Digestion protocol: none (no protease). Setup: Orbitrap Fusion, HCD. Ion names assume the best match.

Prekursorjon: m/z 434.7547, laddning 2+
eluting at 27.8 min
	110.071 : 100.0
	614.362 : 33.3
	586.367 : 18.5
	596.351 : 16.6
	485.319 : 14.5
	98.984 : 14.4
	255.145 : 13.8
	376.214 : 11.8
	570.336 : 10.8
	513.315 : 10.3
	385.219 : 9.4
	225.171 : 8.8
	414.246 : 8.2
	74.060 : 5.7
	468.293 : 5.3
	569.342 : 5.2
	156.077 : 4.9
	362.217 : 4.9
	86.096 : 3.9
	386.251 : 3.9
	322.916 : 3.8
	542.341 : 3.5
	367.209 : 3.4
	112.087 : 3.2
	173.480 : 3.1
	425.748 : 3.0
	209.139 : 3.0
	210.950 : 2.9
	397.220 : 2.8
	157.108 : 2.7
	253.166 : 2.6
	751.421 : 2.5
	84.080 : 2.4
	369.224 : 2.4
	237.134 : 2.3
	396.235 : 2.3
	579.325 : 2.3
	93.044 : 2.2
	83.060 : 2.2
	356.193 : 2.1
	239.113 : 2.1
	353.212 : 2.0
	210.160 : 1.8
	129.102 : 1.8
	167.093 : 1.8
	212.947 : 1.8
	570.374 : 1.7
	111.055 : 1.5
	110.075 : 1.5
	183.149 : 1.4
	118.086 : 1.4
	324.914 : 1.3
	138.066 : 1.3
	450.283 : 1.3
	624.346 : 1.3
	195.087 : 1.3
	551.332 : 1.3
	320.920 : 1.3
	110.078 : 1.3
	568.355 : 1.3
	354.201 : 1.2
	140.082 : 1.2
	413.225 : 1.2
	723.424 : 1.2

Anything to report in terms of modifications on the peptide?
No, none.

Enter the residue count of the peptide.
8 residues in total.

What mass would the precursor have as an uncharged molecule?
Subtract 1.00728 from the m/z and multiply the result by 2: 867.495 Da.

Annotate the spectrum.
118.09  y1
255.15  y2
356.19  y3
414.25  b4
513.32  b5
614.36  b6
751.42  b7
376.21  b7^2+
237.13  y2-18
253.17  b2-17
396.24  b4-18
397.22  b4-17
596.35  b6-18
367.21  b7-18^2+
386.25  a4
485.32  a5
586.37  a6
723.42  a7
425.75  p-18^2+
239.11  internal TH
74.06  immonium T
86.10  immonium L/I
110.07  immonium H
112.09  immonium R-17

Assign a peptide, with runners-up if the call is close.
* RLGSVTHV, 0.95

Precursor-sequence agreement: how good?
That is an error of +2.5 ppm, since the calculated m/z is 434.7536.

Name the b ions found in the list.
b4, b5, b6 and b7.